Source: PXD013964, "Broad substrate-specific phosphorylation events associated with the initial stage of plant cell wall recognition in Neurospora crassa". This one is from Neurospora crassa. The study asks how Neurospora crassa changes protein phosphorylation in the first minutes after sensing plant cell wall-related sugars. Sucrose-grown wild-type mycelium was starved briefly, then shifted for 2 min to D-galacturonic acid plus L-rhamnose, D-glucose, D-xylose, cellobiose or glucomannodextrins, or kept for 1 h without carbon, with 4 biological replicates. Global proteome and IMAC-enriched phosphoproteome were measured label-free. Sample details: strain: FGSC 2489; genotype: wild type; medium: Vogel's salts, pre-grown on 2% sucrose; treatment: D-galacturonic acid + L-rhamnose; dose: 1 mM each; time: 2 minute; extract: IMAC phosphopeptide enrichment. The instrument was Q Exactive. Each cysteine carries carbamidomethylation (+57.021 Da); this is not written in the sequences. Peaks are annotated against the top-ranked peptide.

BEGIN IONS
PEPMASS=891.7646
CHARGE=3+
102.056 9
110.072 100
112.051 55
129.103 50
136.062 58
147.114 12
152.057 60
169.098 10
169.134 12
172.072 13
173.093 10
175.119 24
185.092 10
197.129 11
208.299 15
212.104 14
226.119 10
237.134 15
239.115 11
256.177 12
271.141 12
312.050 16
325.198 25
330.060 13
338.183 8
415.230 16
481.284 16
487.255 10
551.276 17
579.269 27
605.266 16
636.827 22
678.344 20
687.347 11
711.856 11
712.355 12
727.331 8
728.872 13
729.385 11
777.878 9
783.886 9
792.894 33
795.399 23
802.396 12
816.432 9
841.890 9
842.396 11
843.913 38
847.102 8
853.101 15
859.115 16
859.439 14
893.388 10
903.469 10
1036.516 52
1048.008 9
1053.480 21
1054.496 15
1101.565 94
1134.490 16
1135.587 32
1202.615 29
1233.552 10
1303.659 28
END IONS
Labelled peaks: none
Sequence: not identified
Observed mass: 2672.272 Da